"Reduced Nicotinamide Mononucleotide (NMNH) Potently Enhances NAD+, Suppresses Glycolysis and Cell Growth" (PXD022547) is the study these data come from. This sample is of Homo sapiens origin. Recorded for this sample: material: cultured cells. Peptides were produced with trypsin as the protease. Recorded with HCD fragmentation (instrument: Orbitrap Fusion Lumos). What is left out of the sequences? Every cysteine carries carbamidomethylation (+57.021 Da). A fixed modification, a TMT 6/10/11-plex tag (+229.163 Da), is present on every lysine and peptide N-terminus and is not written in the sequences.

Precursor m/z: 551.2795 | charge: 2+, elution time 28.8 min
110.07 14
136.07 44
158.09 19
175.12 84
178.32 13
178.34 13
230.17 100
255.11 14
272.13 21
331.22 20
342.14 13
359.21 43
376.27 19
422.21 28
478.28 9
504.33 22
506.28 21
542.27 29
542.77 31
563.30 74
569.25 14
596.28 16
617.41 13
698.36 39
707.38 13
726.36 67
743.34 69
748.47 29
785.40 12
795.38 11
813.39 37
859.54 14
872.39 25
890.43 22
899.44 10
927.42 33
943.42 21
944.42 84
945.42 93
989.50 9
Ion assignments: y(1) 175.12, y(5) 596.28, y(6) 743.34, b(1) 359.21, b(2) 506.28, b(3) 563.30, b(4) 726.36, b(5) 813.39, y(1)-NH3 158.09, y(2)-NH3 272.13, b(5)-H2O 795.38, a(1) 331.22, a(2) 478.28, a(4) 698.36, a(5) 785.40, precursor-H2O^2+ 542.27, precursor-NH3^2+ 542.77, immonium Y 136.07, cleaved tag 230.17
Best match: EFGYSNR
How sure: firm, 99%
Next best: none
Mods: only the fixed ones | Chemical formula: C46[13C]4H73N12[15N]O15 | Calculated monoisotopic mass: 1100.5454 Da | Bonds covered: 6 of 6 | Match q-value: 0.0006 | Source protein: Glyceraldehyde-3-phosphate dehydrogenase (GAPDH, P04406) | Termini: one end was not made by the enzyme | Order not shown by the fragments: none